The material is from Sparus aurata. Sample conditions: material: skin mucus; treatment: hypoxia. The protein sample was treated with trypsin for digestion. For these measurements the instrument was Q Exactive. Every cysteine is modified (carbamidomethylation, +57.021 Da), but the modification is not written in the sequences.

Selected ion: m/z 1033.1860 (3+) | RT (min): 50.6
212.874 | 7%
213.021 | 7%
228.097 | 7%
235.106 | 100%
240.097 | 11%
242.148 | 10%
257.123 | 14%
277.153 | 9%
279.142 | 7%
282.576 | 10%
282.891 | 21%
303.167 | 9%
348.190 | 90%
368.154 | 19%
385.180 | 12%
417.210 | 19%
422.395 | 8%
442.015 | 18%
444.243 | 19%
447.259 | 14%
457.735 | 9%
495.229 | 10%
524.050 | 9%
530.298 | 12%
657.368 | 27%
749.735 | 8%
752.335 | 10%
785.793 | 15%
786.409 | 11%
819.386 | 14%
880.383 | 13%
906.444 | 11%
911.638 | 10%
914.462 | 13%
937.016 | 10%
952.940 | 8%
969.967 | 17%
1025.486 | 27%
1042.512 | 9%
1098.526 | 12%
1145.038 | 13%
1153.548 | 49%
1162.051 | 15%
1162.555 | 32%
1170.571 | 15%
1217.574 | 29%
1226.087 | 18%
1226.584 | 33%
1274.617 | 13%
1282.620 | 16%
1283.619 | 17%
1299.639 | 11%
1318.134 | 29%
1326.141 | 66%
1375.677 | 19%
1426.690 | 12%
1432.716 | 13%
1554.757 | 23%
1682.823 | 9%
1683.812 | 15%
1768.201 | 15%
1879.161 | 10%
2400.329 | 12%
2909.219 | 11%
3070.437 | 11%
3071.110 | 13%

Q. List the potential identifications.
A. AYLVSLQQQQQQQQQQQQQEGRPAEK
Probability correct: 99%

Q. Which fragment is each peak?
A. 235.11 (b2); 242.15 (int LQ); 257.12 (int QQ); 277.15 (int YL); 348.19 (b3); 385.18 (int QQQ); 444.24 (y4); 447.26 (b4); 457.74 (y8^2); 657.37 (y6); 786.41 (y7); 914.46 (y8); 969.97 (y16^2); 1025.49 (y9-NH3); 1042.51 (y9); 1153.55 (y10-NH3); 1162.05 (y19^2); 1162.56 (y19^2 isotope); 1170.57 (y10); 1217.57 (y20-NH3^2); 1226.09 (y20^2); 1226.58 (y20^2 isotope); 1282.62 (y21^2); 1326.14 (y22^2); 1375.68 (y23^2); 1426.69 (y12); 1554.76 (y13); 1682.82 (y14)